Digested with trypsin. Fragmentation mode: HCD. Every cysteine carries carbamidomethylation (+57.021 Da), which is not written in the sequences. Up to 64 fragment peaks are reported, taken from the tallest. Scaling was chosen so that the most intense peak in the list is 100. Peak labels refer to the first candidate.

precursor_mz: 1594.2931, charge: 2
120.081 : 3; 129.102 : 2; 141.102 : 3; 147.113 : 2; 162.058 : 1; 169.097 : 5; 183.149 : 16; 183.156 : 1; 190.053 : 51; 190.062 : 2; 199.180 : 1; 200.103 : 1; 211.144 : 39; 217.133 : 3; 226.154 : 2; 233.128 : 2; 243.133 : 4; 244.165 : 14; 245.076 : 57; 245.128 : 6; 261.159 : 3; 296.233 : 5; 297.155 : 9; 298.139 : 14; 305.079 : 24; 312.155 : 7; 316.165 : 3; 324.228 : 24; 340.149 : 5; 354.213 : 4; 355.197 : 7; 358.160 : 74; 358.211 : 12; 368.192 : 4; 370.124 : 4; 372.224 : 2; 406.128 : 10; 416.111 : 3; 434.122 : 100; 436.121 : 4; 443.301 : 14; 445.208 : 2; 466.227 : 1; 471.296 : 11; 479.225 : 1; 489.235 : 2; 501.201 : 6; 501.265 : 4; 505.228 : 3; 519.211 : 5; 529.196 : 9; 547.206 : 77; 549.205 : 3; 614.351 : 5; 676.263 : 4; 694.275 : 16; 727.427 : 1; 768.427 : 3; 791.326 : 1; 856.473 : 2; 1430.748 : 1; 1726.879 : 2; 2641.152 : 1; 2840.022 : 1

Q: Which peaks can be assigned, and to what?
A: y1 = 147.11; y2 = 244.17; y3 = 372.22; y4 = 501.27; y5 = 614.35; y6 = 727.43; y7 = 856.47; y13 = 1430.75; b1 = 190.05; b2 = 305.08; b3 = 434.12; b4 = 547.21; b5 = 694.28; b6 = 791.33; y1-H2O = 129.10; y2-H2O = 226.15; y3-H2O = 354.21; y3-NH3 = 355.20; b3-CH4SO = 370.12; b3-H2O = 416.11; b4-H2O = 529.20; b5-H2O = 676.26; a1 = 162.06; a3 = 406.13; a4 = 519.21; int. PA-CO = 141.10; int. PA = 169.10; int. PL-CO = 183.15; int. AQ = 200.10; int. PL = 211.14; int. FP-CO = 217.13; int. EL = 243.13; int. DE = 245.08; int. FP = 245.13; int. LF = 261.16; int. PAQ = 297.16; int. PAE = 298.14; int. FPA = 316.17; int. PLI = 324.23; int. DEL-H2O = 340.15; int. DEL = 358.16; int. LFP = 358.21; int. PAQA = 368.19; int. FPAE = 445.21; int. PAEPA = 466.23; int. LFPL = 471.30; int. PYVE = 489.24; int. DELF = 505.23; immonium F = 120.08

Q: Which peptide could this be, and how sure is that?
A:
1. (ac)-M(ox)DELFPLIFPAEPAQASGPYVEIIEQPK (99%)

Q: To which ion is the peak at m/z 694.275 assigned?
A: The ion b5 gives the peak at m/z 694.275; it corresponds to the first 5 residues (MDELF), charge 1+.